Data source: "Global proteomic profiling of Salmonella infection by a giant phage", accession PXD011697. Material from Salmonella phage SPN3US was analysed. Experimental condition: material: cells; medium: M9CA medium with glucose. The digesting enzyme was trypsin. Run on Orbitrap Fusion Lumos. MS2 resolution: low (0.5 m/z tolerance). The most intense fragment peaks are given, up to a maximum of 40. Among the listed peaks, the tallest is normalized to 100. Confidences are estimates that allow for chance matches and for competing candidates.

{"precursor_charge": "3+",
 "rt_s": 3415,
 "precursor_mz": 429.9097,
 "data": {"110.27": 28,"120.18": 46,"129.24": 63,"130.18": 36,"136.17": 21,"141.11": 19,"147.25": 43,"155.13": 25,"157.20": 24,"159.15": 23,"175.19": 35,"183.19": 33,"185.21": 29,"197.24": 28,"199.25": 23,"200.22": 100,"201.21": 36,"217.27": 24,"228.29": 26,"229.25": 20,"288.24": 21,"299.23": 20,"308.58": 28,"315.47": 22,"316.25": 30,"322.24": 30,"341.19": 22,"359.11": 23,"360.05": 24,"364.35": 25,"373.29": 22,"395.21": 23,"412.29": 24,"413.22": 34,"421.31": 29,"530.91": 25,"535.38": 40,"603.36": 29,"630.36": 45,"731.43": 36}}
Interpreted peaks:
* 129.24 = y1-H2O
* 147.25 = y1
* 200.22 = a2
* 228.29 = b2
* 373.29 = y3
* 530.91 = y9++
* 731.43 = y6
Proposed sequence: NITDIDDKIIK (near certain, 99%)
Modified residues: none | Molecular formula: C56H98N14O20 | Calculated monoisotopic mass: 1286.7082 Da | Error: -0.7 ppm | Matched intensity: 25% | Bond coverage: 4 of 10 | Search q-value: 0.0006 | Neutral mass: 1286.707 Da | Residues whose order the peaks leave open: N1-I2, T3-I5, D6-K8